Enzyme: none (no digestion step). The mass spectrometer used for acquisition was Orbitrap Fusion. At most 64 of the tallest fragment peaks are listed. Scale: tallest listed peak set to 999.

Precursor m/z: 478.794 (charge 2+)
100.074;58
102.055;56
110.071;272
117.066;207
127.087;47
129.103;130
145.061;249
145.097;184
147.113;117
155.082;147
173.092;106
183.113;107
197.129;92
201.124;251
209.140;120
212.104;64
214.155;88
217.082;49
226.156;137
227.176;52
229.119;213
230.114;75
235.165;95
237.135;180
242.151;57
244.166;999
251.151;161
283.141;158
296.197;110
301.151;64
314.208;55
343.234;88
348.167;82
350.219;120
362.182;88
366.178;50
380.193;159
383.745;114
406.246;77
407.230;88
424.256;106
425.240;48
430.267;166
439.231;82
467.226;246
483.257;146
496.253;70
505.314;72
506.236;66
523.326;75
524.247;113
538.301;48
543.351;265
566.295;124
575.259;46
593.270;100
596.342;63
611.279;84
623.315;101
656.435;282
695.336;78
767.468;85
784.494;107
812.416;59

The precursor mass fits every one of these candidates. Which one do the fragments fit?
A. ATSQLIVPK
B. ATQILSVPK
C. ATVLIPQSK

Final answer: B, ATQILSVPK.

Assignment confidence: 99%
Ions assigned: 147.113 [y1] | 244.166 [y2] | 343.234 [y3] | 430.267 [y4] | 543.351 [y5] | 656.435 [y6] | 784.494 [y7] | 173.092 [b2] | 301.151 [b3] | 129.103 [y1-H2O] | 226.156 [y2-H2O] | 767.468 [y7-NH3] | 383.745 [y7-H2O++] | 155.082 [b2-H2O] | 283.141 [b3-H2O] | 596.342 [b6-H2O] | 145.097 [a2] | 296.197 [int. ILS-H2O] | 314.208 [int. ILS]